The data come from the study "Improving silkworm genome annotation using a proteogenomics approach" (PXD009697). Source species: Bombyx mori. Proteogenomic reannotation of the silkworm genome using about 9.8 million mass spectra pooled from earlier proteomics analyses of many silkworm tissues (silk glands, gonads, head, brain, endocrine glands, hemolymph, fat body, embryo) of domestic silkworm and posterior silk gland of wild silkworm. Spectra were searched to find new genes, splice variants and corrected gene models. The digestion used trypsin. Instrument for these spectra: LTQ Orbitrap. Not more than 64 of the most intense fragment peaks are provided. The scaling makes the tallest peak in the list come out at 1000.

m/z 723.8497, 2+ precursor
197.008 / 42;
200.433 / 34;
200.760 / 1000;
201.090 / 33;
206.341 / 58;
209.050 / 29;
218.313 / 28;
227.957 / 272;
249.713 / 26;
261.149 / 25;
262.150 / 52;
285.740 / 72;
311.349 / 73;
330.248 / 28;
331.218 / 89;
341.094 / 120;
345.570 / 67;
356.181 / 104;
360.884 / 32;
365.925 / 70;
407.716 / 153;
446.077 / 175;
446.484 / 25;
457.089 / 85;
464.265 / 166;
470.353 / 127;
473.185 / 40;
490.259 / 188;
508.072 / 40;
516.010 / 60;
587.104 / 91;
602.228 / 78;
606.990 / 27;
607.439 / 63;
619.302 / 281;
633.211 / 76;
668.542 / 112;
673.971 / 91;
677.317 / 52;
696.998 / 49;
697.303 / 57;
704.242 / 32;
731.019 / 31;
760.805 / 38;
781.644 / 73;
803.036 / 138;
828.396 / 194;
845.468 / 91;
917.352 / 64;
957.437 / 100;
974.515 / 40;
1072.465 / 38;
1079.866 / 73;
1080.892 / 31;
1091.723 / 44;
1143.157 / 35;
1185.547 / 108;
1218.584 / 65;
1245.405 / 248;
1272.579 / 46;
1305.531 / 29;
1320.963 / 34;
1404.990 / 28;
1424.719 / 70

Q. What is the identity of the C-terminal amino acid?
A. R, that is, arginine.

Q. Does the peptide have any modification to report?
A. Yes, deamidation on N3 and deamidation on Q5.

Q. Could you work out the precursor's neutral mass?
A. Neutral mass: 1445.685 Da; formula: (m/z − 1.00728) × 2.

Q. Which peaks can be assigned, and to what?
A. 262.150: y2 +SR | 490.259: y4 +DL | 619.302: y5 +E | 845.468: y7 +LI | 974.515: y8 +Q(+0.98) | 1218.584: y10 +N(+0.98)E | 473.185: b4 | 602.228: b5 +Q(+0.98) | 828.396: b7 +LI | 957.437: b8 +E | 1072.465: b9 +D | 1185.547: b10 +L | 1272.579: b11 +S | 697.303: b6-H2O

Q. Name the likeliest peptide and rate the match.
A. DIN(+0.98)EQ(+0.98)LIEDLSR
Confidence in the match: 0.98
Lower-ranked matches: none

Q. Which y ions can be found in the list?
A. y2, y4, y5, y7, y8 and y10.

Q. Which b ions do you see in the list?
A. b4, b5, b7, b8, b9, b10 and b11.